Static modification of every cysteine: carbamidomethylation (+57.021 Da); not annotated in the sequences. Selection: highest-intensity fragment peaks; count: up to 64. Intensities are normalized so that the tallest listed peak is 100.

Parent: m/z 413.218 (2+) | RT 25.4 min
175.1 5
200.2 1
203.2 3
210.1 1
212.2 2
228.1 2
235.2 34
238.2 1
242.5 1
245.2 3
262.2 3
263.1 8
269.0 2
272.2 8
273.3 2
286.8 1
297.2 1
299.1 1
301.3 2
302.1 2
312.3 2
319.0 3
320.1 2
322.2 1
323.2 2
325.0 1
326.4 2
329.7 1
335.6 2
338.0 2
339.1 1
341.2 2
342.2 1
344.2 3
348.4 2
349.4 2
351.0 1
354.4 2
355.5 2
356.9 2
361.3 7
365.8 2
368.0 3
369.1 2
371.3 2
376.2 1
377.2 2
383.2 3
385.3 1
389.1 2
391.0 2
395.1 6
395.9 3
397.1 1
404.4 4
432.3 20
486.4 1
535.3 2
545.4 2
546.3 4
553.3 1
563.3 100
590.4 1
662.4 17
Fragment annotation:
175.1 → y1
262.2 → y2
361.3 → y3
432.3 → y4
563.3 → y5
662.4 → y6
263.1 → b2
344.2 → y3-NH3
235.2 → a2
Top candidate: YVMAVSR
ID confidence: near certain
Lower-ranked matches: n/a
Elemental formula: C36H60N10O10S; Theoretical neutral mass: 824.4215 Da; Cleavages seen: 6 of 6; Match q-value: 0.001; Measured neutral mass: 824.421 Da

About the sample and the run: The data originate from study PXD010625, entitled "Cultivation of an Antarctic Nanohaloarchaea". Sample details: run type: fraction series; organism: Candidatus Nanohaloarchaeum antarcticus with Halorubrum lacusprofundi (enrichment co-culture); material: cells (whole cell protein extract); extract: SDS-PAGE gel slice, in-gel trypsin digest; fraction: gel slice above 315 kDa. enzyme=trypsin. Note that the instrument was Orbitrap Fusion Lumos. Fragment masses are of low resolution, good to about 0.5 m/z.